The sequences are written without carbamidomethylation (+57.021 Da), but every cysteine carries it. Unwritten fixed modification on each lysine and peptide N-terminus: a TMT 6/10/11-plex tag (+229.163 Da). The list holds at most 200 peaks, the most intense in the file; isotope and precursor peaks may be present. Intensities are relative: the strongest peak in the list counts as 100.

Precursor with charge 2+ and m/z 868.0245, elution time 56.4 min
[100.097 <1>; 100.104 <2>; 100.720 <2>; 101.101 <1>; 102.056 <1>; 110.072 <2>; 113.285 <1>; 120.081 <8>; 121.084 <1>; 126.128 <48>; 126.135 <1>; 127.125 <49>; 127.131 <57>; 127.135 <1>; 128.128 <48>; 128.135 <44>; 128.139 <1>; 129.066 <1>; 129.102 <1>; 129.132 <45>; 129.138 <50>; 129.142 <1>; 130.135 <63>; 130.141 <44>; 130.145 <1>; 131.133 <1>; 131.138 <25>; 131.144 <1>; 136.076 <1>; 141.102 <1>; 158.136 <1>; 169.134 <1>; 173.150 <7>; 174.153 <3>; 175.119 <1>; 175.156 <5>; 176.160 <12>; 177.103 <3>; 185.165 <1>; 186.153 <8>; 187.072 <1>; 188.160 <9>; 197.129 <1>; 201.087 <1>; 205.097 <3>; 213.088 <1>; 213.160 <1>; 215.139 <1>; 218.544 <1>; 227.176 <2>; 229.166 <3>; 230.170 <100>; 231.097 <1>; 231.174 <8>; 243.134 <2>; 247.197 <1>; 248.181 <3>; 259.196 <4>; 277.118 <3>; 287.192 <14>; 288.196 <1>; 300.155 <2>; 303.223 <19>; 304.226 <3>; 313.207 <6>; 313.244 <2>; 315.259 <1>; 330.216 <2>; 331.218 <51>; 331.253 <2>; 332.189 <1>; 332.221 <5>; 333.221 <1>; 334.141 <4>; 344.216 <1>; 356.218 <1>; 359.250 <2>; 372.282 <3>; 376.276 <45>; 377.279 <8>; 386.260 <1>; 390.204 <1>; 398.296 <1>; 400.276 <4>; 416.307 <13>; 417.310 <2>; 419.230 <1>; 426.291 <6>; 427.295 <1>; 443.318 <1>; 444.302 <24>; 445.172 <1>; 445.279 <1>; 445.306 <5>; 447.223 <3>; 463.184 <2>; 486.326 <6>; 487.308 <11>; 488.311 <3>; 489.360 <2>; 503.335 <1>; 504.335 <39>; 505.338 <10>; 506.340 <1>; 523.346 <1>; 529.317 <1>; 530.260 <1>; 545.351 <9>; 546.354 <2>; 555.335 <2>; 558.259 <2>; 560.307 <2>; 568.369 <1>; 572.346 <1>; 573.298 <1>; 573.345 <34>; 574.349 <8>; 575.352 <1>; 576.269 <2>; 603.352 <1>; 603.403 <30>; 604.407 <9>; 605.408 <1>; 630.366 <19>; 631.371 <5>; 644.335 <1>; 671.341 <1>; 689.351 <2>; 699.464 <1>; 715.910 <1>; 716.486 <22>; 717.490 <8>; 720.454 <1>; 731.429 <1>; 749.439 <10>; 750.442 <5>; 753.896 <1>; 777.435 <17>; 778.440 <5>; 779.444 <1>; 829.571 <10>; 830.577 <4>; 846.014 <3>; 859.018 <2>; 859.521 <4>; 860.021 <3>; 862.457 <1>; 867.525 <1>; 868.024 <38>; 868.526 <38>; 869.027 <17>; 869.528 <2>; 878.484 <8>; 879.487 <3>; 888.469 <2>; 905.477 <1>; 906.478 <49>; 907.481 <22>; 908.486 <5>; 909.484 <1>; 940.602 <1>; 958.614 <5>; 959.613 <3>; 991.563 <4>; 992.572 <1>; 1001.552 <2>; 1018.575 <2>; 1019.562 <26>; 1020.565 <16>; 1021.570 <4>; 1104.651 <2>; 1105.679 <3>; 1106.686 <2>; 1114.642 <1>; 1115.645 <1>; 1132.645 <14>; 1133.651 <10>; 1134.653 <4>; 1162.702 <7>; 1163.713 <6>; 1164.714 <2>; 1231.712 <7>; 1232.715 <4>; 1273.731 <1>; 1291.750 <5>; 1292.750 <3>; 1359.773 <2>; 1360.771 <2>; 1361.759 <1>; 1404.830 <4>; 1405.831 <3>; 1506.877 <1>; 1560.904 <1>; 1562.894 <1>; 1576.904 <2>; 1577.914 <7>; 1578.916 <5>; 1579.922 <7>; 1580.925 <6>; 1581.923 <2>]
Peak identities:
- 102.056: immonium E
- 120.081: immonium F
- 121.084: immonium F M+1
- 126.128: tag reporter
- 126.135: tag reporter
- 127.125: tag reporter
- 127.131: tag reporter
- 127.135: tag reporter
- 128.128: tag reporter
- 128.135: tag reporter
- 128.139: tag reporter
- 129.132: tag reporter
- 129.138: tag reporter
- 129.142: tag reporter
- 130.135: tag reporter
- 130.141: tag reporter
- 130.145: tag reporter
- 131.133: tag reporter
- 131.138: tag reporter
- 131.144: tag reporter
- 177.103: internal-GF-CO
- 185.165: internal-LV-CO
- 187.072: internal-EG
- 205.097: internal-GF
- 213.160: internal-LV
- 215.139: internal-IE-CO
- 227.176: internal-IL
- 230.170: intact tag
- 231.174: intact tag M+1
- 243.134: internal-IE
- 277.118: internal-FE
- 300.155: internal-IEG
- 303.223: a1
- 304.226: a1 M+1
- 331.218: b1
- 332.221: b1 M+1
- 333.221: b1 M+2
- 334.141: internal-EGF
- 356.218: internal-EIL
- 359.250: y1-NH3
- 376.276: y1
- 377.279: y1 M+1
- 390.204: internal-FEI
- 416.307: a2
- 417.310: a2 M+1
- 426.291: b2-H2O
- 427.295: b2-H2O M+1
- 444.302: b2
- 445.306: b2 M+1
- 447.223: internal-IEGF
- 463.184: internal-EGFE
- 486.326: y2-H2O
- 487.308: y2-NH3
- 488.311: y2-NH3 M+1
- 504.335: y2
- 505.338: y2 M+1
- 506.340: y2 M+2
- 545.351: a3
- 546.354: a3 M+1
- 555.335: b3-H2O
- 573.345: b3
- 574.349: b3 M+1
- 575.352: b3 M+2
- 603.403: y3
- 604.407: y3 M+1
- 605.408: y3 M+2
- 630.366: b4
- 631.371: b4 M+1
- 699.464: y4-NH3
- 716.486: y4
- 717.490: y4 M+1
- 749.439: a5
- 750.442: a5 M+1
- 777.435: b5
- 778.440: b5 M+1
- 779.444: b5 M+2
- 829.571: y5
- 830.577: y5 M+1
- 859.018: p-H2O++
- 868.024: p++
- 868.526: p++ M+1
- 869.027: p++ M+2
- 869.528: p++ M+3
- 878.484: a6
- 879.487: a6 M+1
- 888.469: b6-H2O
- 906.478: b6
- 907.481: b6 M+1
- 908.486: b6 M+2
- 909.484: b6 M+3
- 940.602: y6-H2O
- 958.614: y6
- 959.613: y6 M+1
- 991.563: a7
- 992.572: a7 M+1
- 1001.552: b7-H2O
- 1019.562: b7
- 1020.565: b7 M+1
- 1021.570: b7 M+2
- 1104.651: a8
- 1105.679: y7
- 1106.686: y7 M+1
- 1114.642: b8-H2O
- 1115.645: b8-H2O M+1
- 1132.645: b8
- 1133.651: b8 M+1
- 1134.653: b8 M+2
- 1162.702: y8
- 1163.713: y8 M+1
- 1164.714: y8 M+2
- 1231.712: b9
- 1232.715: b9 M+1
- 1273.731: y9-H2O
- 1291.750: y9
- 1292.750: y9 M+1
- 1359.773: b10
- 1360.771: b10 M+1
- 1404.830: y10
- 1405.831: y10 M+1
Rank 1: TIEGFEILVQK (secure)
Chemical formula: C75[13C]8H137N15[15N]2O22
Error: +0.7 ppm
Matched intensity: 89%
Cleavages seen: 10 of 10
Protein: Myotubularin (Mtm1, Q9Z2C5)
Residues: 399-409
Species: Mus musculus

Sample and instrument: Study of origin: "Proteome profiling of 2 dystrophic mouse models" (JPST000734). The material is from Mus musculus. Experimental condition: strain: C57BL/6 background; material: tibialis anterior muscle; health: mixed: healthy and Duchenne muscular dystrophy models; time: 80 weeks of age; multiplexed genotypes: wild type, mdx, mdx52 (3 mice each); fraction: IEF fraction 49. Peptides were generated by digestion with trypsin. Mass spectrometer Q Exactive, fragmentation HCD.